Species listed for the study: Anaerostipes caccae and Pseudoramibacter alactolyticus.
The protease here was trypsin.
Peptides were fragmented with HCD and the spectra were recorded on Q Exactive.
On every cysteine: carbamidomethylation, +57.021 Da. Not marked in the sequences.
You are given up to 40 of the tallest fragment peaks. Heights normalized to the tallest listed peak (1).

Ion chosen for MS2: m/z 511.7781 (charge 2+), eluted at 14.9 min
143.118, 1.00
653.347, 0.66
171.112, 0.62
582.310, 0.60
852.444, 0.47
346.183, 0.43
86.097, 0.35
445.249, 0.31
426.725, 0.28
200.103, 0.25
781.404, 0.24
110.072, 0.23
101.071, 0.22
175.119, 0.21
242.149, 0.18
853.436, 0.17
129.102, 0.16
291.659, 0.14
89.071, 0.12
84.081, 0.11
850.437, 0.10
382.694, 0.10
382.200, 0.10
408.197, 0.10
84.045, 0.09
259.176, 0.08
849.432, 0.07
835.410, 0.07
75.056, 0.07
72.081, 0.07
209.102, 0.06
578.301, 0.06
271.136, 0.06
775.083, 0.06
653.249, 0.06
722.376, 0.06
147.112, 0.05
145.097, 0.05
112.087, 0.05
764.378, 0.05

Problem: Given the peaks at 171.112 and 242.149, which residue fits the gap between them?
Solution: Observed difference: 71.037. Matching residue: alanine (A). Residue mass: 71.037.

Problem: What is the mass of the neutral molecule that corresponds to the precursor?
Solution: Result 1021.542 Da; calc: (m/z − 1.00728) × 2.

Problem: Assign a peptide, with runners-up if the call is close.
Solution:
1. GIAQAHVGNR (secure, 99%)

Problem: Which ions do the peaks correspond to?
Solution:
72.08: Imm-V
84.05: Imm-Q-NH3
86.10: Imm-L/I
101.07: Imm-Q
110.07: Imm-H
112.09: Imm-R-NH3
143.12: a(2)
171.11: b(2)
175.12: y(1)
200.10: internal AQ
209.10: internal AH
242.15: b(3)
291.66: y(5)^2+
346.18: y(3)
382.69: y(7)-NH3^2+
408.20: internal AQAH
426.73: y(8)^2+
445.25: y(4)
578.30: b(6)
582.31: y(5)
653.35: y(6)
764.38: y(7)-NH3
781.40: y(7)
835.41: y(8)-NH3
852.44: y(8)

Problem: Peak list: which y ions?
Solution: y1, y3, y4, y5, y6, y7 and y8.

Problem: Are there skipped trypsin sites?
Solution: Missed cleavages: none.

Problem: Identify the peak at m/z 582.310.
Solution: m/z 582.310 = y(5); the last 5 residues (HVGNR), charge 1+.

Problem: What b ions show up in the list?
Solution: b2, b3 and b6.